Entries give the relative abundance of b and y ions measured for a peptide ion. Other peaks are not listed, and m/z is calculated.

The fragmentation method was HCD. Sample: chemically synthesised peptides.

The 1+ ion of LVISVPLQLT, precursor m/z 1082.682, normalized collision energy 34
* [120.066, 1543] y1
* [213.160, 9678] b2
* [326.244, 986] b3
* [361.208, 2883] y3
* [413.276, 4436] b4
* [571.345, 10000] y5
* [670.413, 765] y6

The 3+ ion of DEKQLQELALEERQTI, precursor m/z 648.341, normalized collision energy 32
* [132.102, 2700] y1
* [233.150, 2108] y2
* [245.077, 2141] b2
* [251.119, 93] b4++
* [307.661, 246] b5++
* [361.208, 200] y3
* [371.690, 2253] b6++
* [373.172, 903] b3
* [388.201, 153] y6++
* [436.211, 5459] b7++
* [444.743, 723] y7++
* [492.753, 1387] b8++
* [501.230, 2219] b4
* [517.309, 2451] y4
* [528.272, 1191] b9++
* [536.803, 75] y9++
* [584.814, 95] b10++
* [614.314, 2251] b5
* [646.352, 6763] y5
* [742.373, 1775] b6
* [775.394, 10000] y6
* [791.907, 565] b13++
* [849.973, 348] y14++
* [855.936, 466] b14++
* [871.416, 5742] b7
* [888.479, 7417] y7
* [906.460, 224] b15++
* [959.516, 6265] y8
* [984.500, 818] b8
* [1055.537, 1613] b9
* [1072.600, 878] y9
* [1168.621, 99] b10
* [1201.642, 441] y10

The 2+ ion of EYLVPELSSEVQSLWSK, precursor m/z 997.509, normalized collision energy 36
* [147.113, 241] y1
* [234.145, 727] y2
* [293.113, 10000] b2
* [406.197, 2466] b3
* [420.224, 1002] y3
* [505.266, 94] b4
* [533.308, 293] y4
* [602.318, 118] b5
* [620.340, 856] y5
* [731.361, 565] b6
* [745.380, 119] y13++
* [748.399, 591] y6
* [847.467, 513] y7
* [976.510, 171] y8
* [1063.542, 405] y9
* [1150.574, 608] y10
* [1263.658, 394] y11
* [1392.701, 142] y12
* [1489.753, 1032] y13
* [1588.822, 55] y14